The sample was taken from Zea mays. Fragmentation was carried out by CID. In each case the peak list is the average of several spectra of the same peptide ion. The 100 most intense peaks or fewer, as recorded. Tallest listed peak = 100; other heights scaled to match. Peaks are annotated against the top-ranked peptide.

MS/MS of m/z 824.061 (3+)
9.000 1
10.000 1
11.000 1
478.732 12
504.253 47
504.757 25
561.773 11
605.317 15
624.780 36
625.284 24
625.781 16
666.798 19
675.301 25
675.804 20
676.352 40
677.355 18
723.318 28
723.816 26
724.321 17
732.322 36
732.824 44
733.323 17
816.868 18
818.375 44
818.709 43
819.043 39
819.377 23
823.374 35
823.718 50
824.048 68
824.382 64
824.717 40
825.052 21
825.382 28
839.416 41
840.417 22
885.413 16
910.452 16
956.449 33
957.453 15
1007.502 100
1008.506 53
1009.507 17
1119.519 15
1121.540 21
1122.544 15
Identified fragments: 605.317 -> y5, 676.352 -> y6 +A, 839.416 -> y7 +Y, 910.452 -> y8 +A, 1007.502 -> y9 +P, 504.253 -> y9++, 1121.540 -> y10 +N, 885.413 -> b8, 956.449 -> b9 +A, 478.732 -> b9++, 1119.519 -> b10 +Y, 624.780 -> b11++ +E, 675.301 -> b12++ +T, 732.322 -> b13++ +N, 723.318 -> b13-H2O++, 818.375 -> prec-NH3+++, 824.048 -> prec+++, 504.757 -> y9++ isotope, 625.284 -> b11++ isotope, 625.781 -> b11++ 2nd isotope, 675.804 -> b12++ isotope, 677.355 -> y6 isotope, 723.816 -> b13-H2O++ isotope, 724.321 -> b13-H2O++ 2nd isotope, 732.824 -> b13++ isotope, 733.323 -> b13++ 2nd isotope, 818.709 -> prec-NH3+++ isotope, 819.043 -> prec-NH3+++ 2nd isotope, 819.377 -> prec-NH3+++ 3rd isotope, 824.382 -> prec+++ isotope, 824.717 -> prec+++ 2nd isotope, 825.052 -> prec+++ 3rd isotope, 840.417 -> y7 isotope, 957.453 -> b9 isotope, 1008.506 -> y9 isotope, 1009.507 -> y9 2nd isotope, 1122.544 -> y10 isotope
Peptide: PHPAYFTAAYETNPAYAETSIR (90%)
PTMs: none
Calculated monoisotopic mass: 2469.1601 Da
Matched intensity: 88%
Residues the ladder does not order: P1-A8, E18-R22